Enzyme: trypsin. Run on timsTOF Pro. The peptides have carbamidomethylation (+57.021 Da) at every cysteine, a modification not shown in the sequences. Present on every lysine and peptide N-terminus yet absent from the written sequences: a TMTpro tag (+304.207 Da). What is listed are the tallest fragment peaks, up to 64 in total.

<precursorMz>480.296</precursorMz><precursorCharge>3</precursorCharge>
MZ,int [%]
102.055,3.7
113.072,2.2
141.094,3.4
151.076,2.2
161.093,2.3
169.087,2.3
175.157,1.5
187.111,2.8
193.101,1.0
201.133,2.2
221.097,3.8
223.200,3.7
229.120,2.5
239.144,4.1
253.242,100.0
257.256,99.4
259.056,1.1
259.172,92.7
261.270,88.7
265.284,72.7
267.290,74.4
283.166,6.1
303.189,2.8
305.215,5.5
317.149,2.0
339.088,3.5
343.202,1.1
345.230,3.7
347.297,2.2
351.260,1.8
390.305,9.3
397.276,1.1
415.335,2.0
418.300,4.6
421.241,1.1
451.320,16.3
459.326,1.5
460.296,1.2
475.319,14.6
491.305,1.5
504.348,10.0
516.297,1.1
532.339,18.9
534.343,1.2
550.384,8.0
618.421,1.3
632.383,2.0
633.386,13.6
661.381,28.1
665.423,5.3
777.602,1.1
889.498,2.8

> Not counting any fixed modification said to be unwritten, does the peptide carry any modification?
Modifications to report: none.

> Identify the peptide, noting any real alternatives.
LGGELDVK
Conf.: 99%

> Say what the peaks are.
{"102.055": "imm E", "305.215": "tag ion", "390.305": "a1", "418.300": "b1", "451.320": "y1", "475.319": "b2", "504.348": "a3", "532.339": "b3", "550.384": "y2", "633.386": "a4", "661.381": "b4", "665.423": "y3", "889.498": "b6"}

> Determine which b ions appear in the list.
b1, b2, b3, b4 and b6.